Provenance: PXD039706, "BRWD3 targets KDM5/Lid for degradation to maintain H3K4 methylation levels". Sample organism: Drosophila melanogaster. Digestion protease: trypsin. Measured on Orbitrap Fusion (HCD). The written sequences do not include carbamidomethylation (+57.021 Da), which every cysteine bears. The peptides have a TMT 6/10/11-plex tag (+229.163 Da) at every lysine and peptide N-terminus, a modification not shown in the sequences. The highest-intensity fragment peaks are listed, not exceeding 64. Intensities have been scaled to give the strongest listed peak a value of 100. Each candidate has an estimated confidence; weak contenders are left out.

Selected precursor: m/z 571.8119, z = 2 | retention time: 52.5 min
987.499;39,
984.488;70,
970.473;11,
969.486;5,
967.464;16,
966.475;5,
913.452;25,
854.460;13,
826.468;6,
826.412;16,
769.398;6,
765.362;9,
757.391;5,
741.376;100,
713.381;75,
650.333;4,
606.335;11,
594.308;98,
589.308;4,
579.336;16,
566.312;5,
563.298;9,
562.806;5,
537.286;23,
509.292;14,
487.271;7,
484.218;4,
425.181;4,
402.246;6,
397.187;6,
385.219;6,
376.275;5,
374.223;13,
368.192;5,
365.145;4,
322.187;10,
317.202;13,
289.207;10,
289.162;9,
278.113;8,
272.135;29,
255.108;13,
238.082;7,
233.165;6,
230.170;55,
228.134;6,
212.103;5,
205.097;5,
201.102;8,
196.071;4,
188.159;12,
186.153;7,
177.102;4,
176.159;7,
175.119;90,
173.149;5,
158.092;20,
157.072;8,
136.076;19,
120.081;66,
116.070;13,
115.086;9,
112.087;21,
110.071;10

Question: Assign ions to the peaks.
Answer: 175.12: y1, 289.16: y2, 402.25: y3, 606.34: y5, 769.40: y6, 826.41: y7, 317.20: b1, 374.22: b2, 537.29: b3, 594.31: b4, 741.38: b5, 854.46: b6, 158.09: y1-NH3, 272.14: y2-NH3, 385.22: y3-NH3, 589.31: y5-NH3, 289.21: a1, 509.29: a3, 566.31: a4, 713.38: a5, 826.47: a6, 562.81: prec-H2O 2+, 563.30: prec-NH3 2+, 177.10: internal GF-CO, 205.10: internal GF, 228.13: internal IN, 278.11: internal GYG, 425.18: internal GYGF, 112.09: R-NH3 immonium, 120.08: F immonium, 136.08: Y immonium, 230.17: cleaved tag

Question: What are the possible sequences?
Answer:
1. SGYGFINR (confident)